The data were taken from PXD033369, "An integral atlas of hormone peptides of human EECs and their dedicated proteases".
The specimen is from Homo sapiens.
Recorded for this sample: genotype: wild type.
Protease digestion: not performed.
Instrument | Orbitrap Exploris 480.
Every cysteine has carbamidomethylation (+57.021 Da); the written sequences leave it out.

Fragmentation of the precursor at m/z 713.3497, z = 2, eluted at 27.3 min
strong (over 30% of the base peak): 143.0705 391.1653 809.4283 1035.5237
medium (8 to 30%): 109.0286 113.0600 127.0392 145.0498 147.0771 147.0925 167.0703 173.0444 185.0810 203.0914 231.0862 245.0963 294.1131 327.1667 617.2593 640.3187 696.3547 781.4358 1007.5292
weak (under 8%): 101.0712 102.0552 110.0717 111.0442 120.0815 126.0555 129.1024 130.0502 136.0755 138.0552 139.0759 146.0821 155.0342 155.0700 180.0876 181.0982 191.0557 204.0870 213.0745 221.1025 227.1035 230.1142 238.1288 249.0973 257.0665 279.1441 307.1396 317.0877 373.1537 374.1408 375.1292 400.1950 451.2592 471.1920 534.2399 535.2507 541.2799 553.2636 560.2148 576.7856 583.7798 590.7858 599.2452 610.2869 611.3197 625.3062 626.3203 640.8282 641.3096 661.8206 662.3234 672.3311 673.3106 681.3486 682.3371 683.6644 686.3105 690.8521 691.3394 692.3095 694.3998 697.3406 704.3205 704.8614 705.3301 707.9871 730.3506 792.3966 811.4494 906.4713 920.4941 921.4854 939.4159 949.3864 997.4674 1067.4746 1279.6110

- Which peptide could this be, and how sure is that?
  * DGARPQALPEPM[Oxidation]Q 99%

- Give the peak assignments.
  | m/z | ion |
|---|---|
| 101.0712 | Q immonium |
| 102.0552 | E immonium |
| 130.0502 | y1-NH3 |
| 147.0771 | y1 |
| 227.1035 | internal-PE |
| 230.1142 | y2-CH4SO |
| 245.0963 | internal-PM[Oxidation] |
| 294.1131 | y2 |
| 327.1667 | y3-CH4SO |
| 373.1537 | y3-H2O |
| 374.1408 | y3-NH3 |
| 391.1653 | y3 |
| 400.1950 | b4 |
| 471.1920 | internal-PEPM[Oxidation] |
| 553.2636 | y5-CH4SO |
| 599.2452 | y5-H2O |
| 617.2593 | y5 |
| 625.3062 | b6 |
| 640.3187 | b12++ |
| 681.3486 | parent-CH4SO++ |
| 730.3506 | y6 |
| 781.4358 | a8 |
| 792.3966 | b8-NH3 |
| 809.4283 | b8 |
| 906.4713 | b9 |
| 1007.5292 | a10 |
| 1035.5237 | b10 |
| 1279.6110 | b12 |

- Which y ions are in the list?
  y1, y2, y3, y5 and y6.

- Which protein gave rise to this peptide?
  Chromogranin-A (CHGA, P10645), residues 147 to 159.

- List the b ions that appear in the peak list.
  b4, b6, b8, b9, b10 and b12.